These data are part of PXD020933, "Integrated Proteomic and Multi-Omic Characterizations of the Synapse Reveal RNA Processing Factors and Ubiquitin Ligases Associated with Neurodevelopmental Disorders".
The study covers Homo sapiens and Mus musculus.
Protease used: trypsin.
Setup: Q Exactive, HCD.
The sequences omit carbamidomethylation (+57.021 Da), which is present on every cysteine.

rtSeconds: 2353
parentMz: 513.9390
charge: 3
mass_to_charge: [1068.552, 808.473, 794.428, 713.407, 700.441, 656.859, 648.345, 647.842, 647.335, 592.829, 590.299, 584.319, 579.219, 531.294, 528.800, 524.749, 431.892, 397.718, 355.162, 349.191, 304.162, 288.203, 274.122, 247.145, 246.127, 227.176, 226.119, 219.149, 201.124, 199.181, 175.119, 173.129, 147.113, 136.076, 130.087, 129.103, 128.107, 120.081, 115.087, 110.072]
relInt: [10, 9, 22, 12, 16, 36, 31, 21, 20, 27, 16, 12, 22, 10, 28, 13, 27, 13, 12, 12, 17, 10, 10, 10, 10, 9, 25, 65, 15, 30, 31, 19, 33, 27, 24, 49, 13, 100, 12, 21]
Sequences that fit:
1. FVPQEMGPHTVAVK | 0.90
PTMs: none | Monoisotopic mass: 1538.7915 Da | Bonds covered: 4 of 13 | Observed mass: 1538.795 Da | Order taken from the database: F1-V2, P3-Q4, E5-M6, G7-V13
Marked peaks: 120.081: immonium F, 219.149: a2+, 129.103: y1-H2O+, 147.113: y1+, 648.345: y12++ 2nd isotope, 431.892: y12+++, 130.087: y1-NH3+, 647.842: y12++ isotope, 110.072: immonium H, 647.335: y12++, 590.299: y11-NH3++, 355.162: int PQE, 247.145: b2+, 1068.552: y10+, 808.473: y8+